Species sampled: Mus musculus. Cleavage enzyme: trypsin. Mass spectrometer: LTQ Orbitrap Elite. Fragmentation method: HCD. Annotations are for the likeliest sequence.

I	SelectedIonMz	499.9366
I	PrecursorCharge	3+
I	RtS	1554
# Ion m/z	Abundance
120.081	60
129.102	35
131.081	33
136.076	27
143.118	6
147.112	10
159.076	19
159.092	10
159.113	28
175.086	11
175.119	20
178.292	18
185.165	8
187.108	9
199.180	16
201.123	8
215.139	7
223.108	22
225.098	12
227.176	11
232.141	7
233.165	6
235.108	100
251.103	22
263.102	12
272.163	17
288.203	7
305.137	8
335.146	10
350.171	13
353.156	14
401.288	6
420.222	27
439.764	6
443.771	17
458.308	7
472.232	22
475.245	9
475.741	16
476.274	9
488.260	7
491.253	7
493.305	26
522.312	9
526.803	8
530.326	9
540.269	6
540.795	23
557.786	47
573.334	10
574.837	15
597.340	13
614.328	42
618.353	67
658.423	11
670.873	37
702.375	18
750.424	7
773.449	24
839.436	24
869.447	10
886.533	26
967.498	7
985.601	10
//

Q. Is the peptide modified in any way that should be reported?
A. No.

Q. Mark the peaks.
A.
120.081,imm(F)
136.076,imm(Y)
175.119,y1
235.108,a2
263.102,b2
288.203,y2
350.171,internal SYV
401.288,y3
443.771,y7^2
493.305,y8^2
530.326,y4
574.837,y9^2
618.353,y10^2
658.423,y5
773.449,y6
886.533,y7
985.601,y8

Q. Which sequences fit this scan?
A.
1. DFSYVIDKELLR (confident)
Likely also present: SALLFQHEDLIGR (3+, m/z 500.27): b2 159.076, y2 232.141, y4 458.308, y5 573.334, y6 702.375, y7 839.436, y8 967.498